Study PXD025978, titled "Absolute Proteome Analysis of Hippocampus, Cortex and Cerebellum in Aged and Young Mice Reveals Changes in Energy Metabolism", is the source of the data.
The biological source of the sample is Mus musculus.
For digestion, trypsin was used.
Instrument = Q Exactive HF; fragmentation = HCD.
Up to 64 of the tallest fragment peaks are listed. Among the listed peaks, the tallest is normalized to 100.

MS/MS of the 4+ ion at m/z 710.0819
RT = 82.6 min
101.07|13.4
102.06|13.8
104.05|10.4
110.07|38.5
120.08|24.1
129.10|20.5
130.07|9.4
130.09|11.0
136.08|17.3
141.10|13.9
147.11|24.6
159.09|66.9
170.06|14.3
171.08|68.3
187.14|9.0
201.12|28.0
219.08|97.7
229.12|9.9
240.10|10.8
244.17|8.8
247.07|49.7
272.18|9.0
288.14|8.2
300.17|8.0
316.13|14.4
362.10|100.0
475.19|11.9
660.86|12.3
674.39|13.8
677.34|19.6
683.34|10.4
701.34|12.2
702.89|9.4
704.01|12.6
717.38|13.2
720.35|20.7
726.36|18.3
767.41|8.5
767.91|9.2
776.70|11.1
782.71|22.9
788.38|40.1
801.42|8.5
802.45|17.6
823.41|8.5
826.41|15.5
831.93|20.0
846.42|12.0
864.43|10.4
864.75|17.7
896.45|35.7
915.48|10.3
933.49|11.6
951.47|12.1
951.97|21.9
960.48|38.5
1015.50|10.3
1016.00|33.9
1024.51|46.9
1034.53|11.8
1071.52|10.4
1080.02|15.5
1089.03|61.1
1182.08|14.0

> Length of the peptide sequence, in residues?
Number of residues: 22.

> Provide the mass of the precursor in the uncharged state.
Neutral mass: 2836.298 Da; formula: (m/z − 1.00728) × 4.

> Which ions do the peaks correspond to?
101.07 [Imm-Q], 102.06 [Imm-E], 104.05 [Imm-M], 129.10 [y1-H2O], 130.07 [y2-NH3²⁺], 130.09 [y1-NH3], 147.11 [y1], 159.09 [Imm-W], 201.12 [internal DL-CO], 219.08 [a2], 229.12 [internal DL], 247.07 [b2], 272.18 [internal LW-CO], 288.14 [internal WE-CO], 300.17 [internal LW], 316.13 [internal WE], 362.10 [b3], 475.19 [b4], 674.39 [y5], 683.34 [y16³⁺], 702.89 [y11²⁺], 726.36 [y17³⁺], 767.41 [y12²⁺], 767.91 [y12²⁺ M+1], 788.38 [y18³⁺], 802.45 [y6], 823.41 [y13-NH3²⁺], 831.93 [y13²⁺], 864.43 [y20³⁺], 896.45 [y14²⁺], 915.48 [y7-H2O], 933.49 [y7], 951.47 [y15-H2O²⁺], 951.97 [y15-NH3²⁺], 960.48 [y15²⁺], 1015.50 [y16-H2O²⁺], 1016.00 [y16-NH3²⁺], 1024.51 [y16²⁺], 1034.53 [y8], 1080.02 [y17-H2O²⁺], 1089.03 [y17²⁺], 1182.08 [y18²⁺]

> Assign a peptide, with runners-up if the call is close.
DMDLWEQQEEERITTMQLEREK
ID confidence: secure, 99%

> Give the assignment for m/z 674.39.
At m/z 674.39: y5, corresponding to the last 5 residues (LEREK), charge 1+.

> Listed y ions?
y1, y5, y6, y7, y8, y11, y12, y13, y14, y15, y16, y17, y18 and y20.

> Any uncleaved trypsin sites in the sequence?
Total missed: 2 (after R12 and R20).